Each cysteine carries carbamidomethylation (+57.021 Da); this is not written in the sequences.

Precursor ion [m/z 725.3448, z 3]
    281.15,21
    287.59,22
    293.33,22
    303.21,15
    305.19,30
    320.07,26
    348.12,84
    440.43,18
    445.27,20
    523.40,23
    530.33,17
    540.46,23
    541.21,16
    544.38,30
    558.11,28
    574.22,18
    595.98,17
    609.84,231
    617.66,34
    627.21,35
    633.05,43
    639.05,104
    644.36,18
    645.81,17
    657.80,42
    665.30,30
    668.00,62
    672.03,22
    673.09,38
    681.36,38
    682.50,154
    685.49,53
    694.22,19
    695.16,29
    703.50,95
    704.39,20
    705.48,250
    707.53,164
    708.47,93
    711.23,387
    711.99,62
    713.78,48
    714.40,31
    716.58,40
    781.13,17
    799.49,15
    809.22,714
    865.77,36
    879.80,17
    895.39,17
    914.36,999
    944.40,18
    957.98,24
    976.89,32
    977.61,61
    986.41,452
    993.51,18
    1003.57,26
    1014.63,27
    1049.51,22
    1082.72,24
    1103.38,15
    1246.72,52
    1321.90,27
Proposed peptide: [Carbamyl]-CGSPLPGQSGHQHAAQTGAAAK (0.85)
Mass error: +2.0 ppm
Matched intensity: 54%
Bond coverage: 7 of 21
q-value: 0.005
Source protein: Uncharacterized protein YvbI (yvbI, O32246)
Order not fixed by the main ion series: P6-Q8, S9-A21
Fragment ions: 668.00 (y14(2+)); 809.22 (y17(2+)); 865.77 (y18(2+)); 914.36 (y19(2+)); 609.84 (y19(3+)); 639.05 (y20(3+)); 986.41 (y21(2+)); 348.12 (b3); 445.27 (b4); 558.11 (b5); 1014.63 (b21(2+)); 320.07 (a3)

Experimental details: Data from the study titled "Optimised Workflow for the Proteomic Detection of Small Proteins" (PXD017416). The sample material stems from Bacillus subtilis subsp. subtilis str. 168. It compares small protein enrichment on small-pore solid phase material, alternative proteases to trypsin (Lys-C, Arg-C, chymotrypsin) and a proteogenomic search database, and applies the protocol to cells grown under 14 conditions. Experimental condition: strain: 168 trp+; material: cells; extract: Lys-C digest; method: LTQ Orbitrap Elite, CID. Protein cleavage by trypsin. The spectra were recorded with CID fragmentation. Fragment m/z values are accurate only to about 0.5.